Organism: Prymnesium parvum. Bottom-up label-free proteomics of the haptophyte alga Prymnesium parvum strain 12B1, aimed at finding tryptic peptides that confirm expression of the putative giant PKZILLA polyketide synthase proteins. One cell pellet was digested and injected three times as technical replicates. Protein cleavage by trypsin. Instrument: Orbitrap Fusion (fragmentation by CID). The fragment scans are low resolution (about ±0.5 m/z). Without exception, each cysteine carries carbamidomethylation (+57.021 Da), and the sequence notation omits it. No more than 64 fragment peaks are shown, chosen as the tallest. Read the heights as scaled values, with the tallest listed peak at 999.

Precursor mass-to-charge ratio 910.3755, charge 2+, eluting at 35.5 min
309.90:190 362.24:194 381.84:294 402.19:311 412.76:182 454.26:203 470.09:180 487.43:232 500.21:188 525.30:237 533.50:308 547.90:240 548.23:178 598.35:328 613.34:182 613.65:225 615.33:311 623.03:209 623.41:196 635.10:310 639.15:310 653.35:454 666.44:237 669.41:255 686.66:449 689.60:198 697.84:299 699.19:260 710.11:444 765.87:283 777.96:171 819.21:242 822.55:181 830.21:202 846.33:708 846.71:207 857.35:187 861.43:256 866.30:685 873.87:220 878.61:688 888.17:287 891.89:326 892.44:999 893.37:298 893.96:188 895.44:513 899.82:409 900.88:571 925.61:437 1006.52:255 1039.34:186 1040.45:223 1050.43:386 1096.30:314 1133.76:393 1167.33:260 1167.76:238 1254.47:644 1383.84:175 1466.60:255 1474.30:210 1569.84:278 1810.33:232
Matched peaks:
623.03	y5
710.11	y6 +S
895.44	y8 +NA
1096.30	y10 +SN
1167.33	y11 +A
1254.47	y12 +S
765.87	y14++ +M[+15.9949]E
653.35	b6
1039.34	b10
548.23	b5-H2O
635.10	b6-H2O
900.88	precursor-H2O++
Best candidate: MSAM[+15.9949]ESASNNASEM[+15.9949]ISK
Confidence: 75%
Alternative assignments: M[+15.9949]SAMESASNNASEM[+15.9949]ISK, probability 25%
The peaks do not settle the modification site.
Protein: ATP synthase subunit gamma (AB1Y20_003117, A0AB34JB12) | Residues: 232-248 | Taxon: Prymnesium parvum